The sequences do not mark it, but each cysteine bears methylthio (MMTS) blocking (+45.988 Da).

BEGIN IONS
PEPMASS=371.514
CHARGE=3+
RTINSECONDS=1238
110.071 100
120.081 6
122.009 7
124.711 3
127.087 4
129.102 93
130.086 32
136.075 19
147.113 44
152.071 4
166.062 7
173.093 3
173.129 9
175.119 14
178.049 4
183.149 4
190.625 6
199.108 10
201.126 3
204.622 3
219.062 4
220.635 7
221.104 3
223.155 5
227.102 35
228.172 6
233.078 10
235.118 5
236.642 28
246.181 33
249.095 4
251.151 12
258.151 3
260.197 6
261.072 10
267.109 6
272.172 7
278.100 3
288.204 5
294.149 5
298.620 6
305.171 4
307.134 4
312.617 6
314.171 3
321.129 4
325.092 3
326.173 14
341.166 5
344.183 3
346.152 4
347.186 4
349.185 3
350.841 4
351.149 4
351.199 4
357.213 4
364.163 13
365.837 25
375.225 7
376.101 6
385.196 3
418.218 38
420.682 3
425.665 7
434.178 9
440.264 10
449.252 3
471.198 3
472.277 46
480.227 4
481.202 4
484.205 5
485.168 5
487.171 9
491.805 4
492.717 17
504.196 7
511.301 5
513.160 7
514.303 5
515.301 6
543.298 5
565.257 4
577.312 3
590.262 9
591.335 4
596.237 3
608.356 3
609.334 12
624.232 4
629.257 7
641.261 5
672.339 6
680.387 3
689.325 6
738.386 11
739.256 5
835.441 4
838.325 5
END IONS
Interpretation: KCPEHPEVK
Match confidence: high
Lower-ranked matches: none
Formula: C47H77N13O14S2
Monoisotopic mass: 1111.5154 Da
Share of listed intensity explained: 68%
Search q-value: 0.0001
From protein: Ubiquitin carboxyl-terminal hydrolase 16 (Usp16, Q2KJ09)
Position in protein: 530-538
Marked peaks: 110.071 (imm(H)), 129.102 (y1-H2O+), 130.086 (y1-NH3+), 147.113 (y1+), 199.108 (int(PE-CO)), 227.102 (int(PE)), 228.172 (y2-H2O+), 235.118 (int(HP)), 236.642 (y4++), 246.181 (y2+), 261.072 (b2-NH3+), 267.109 (int(EH)), 278.100 (b2+), 305.171 (y5++), 312.617 (b5-NH3++), 321.129 (b5++), 326.173 (int(PEV)), 346.152 (int(PEH-H2O)), 357.213 (y3-H2O+), 364.163 (int(PEH)), 365.837 (parent-NH3+++), 375.225 (y3+), 376.101 (int(CPE)), 418.218 (y7++), 425.665 (b7-NH3++), 434.178 (b7++), 472.277 (y4+), 484.205 (y8-NH3++), 487.171 (b4-NH3+), 492.717 (y8++), 504.196 (b4+), 513.160 (int(CPEH)), 609.334 (y5+), 624.232 (b5-NH3+), 641.261 (b5+), 689.325 (int(PEHPEV)), 738.386 (y6+), 835.441 (y7+)

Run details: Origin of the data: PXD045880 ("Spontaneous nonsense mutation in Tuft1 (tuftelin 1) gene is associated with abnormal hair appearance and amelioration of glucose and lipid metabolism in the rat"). In terms of species, the sample is from Rattus norvegicus. Recorded for this sample: strain: BXH6 recombinant inbred; material: liver; genotype: Tuft1 nonsense mutant. Proteins were proteolysed with trypsin. Mass spectrometer Orbitrap Exploris 480, fragmentation HCD.